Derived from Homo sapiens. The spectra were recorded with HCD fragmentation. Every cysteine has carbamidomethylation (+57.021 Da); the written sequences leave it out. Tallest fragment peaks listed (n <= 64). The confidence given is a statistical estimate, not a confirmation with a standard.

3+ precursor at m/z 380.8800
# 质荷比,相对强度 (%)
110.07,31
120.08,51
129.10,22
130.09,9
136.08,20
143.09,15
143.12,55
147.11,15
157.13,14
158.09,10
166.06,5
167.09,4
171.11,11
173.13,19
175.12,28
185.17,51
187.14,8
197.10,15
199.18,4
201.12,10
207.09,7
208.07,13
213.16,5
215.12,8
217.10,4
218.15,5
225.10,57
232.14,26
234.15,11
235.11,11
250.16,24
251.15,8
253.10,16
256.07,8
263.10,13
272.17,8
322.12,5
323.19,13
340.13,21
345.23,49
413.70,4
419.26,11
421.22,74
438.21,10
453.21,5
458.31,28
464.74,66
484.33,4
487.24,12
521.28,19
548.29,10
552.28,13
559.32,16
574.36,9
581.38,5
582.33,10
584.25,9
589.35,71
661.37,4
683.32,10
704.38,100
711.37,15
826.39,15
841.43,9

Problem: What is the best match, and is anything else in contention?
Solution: VISHDMLLGR - 0.99

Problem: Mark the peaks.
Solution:
- 110.07: imm(H)
- 143.12: int(LG-CO)
- 158.09: y1-NH3
- 171.11: int(LG)
- 173.13: int(IS-CO)
- 175.12: y1
- 185.17: a2
- 197.10: int(SH-CO)
- 201.12: int(IS)
- 207.09: int(SH-H2O)
- 213.16: b2
- 215.12: y2-NH3
- 225.10: int(SH)
- 232.14: y2
- 253.10: int(HD)
- 322.12: int(SHD-H2O)
- 340.13: int(SHD)
- 345.23: y3
- 421.22: y7 2+
- 453.21: int(ISHD)
- 458.31: y4
- 464.74: y8 2+
- 521.28: y9 2+
- 552.28: b5
- 589.35: y5
- 683.32: b6
- 704.38: y6
- 841.43: y7